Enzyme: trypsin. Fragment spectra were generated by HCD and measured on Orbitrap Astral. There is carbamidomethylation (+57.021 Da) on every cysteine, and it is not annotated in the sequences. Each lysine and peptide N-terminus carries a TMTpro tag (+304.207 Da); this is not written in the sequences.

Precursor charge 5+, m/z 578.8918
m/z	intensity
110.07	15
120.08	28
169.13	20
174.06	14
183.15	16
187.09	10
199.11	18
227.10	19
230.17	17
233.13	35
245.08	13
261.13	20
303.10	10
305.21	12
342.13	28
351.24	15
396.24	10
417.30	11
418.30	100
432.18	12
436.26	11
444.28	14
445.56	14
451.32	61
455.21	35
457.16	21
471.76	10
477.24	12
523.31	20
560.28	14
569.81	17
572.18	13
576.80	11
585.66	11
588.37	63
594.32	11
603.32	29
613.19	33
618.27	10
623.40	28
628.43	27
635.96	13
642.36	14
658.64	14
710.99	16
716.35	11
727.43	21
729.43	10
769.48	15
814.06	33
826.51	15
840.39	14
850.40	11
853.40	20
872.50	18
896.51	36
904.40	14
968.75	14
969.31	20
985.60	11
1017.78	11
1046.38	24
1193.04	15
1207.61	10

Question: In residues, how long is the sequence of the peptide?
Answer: It contains 19 residues.

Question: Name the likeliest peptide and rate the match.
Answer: IPLEDIPEDDDECSAWLHK, 0.99

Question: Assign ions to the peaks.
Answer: H immonium (110.07), tag ion (305.21), internal-PED (342.13), y3 2+ (351.24), b1 (418.30), y4 2+ (444.28), y8 3+ (445.56), y1 (451.32), internal-PLED (455.21), internal-PEDD (457.16), y6 2+ (523.31), internal-PEDDD (572.18), y2 (588.37), y7-H2O 2+ (594.32), y7 2+ (603.32), b3 (628.43), y13 3+ (635.96), y9-H2O 2+ (716.35), y11 2+ (840.39), b5 (872.50), b6 (985.60)

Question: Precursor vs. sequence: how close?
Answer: -4.3 ppm, based on a calculated m/z of 578.8943.

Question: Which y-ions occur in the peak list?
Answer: y1, y2, y3, y4, y6, y7, y8, y11 and y13.

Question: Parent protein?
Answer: 1-acyl-sn-glycerol-3-phosphate acyltransferase delta (AGPAT4, Q9NRZ5), residues 258 to 276.